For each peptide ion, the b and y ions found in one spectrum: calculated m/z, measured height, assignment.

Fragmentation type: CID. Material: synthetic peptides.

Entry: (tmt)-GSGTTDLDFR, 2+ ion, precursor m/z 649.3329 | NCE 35
- 287.192(20) = b1
- 322.187(749) = y2
- 532.293(20) = b4
- 550.298(180) = y4
- 633.341(10) = b5
- 748.367(310) = b6
- 861.452(20) = b7
- 924.442(10) = y8
- 976.478(999) = b8
- 1011.474(10) = y9
- 1123.547(30) = b9

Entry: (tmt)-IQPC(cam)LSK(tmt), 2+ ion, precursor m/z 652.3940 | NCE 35
- 343.254(310) = b1
- 368.715(30) = y4^2
- 376.276(120) = y1
- 463.308(160) = y2
- 471.313(639) = b2
- 568.366(10) = b3
- 576.392(60) = y3
- 728.396(30) = b4
- 736.422(60) = y4
- 833.475(999) = y5
- 841.480(40) = b5
- 928.512(70) = b6
- 961.534(210) = y6

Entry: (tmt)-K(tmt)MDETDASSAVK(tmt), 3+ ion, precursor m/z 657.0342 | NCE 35
- 294.218(20) = b1^2
- 317.210(20) = y4^2
- 359.738(20) = b2^2
- 376.276(170) = y1
- 417.251(420) = b3^2
- 475.344(210) = y2
- 481.773(120) = b4^2
- 532.297(60) = b5^2
- 546.381(110) = y3
- 589.810(999) = b6^2
- 625.329(210) = b7^2
- 626.317(140) = y10^2
- 633.413(170) = y4
- 668.845(140) = b8^2
- 712.361(130) = b9^2
- 720.445(160) = y5
- 747.879(190) = b10^2
- 791.482(280) = y6
- 797.413(60) = b11^2
- 833.496(20) = b3
- 906.509(370) = y7
- 962.538(10) = b4
- 1007.557(40) = y8
- 1136.600(90) = y9
- 1178.613(20) = b6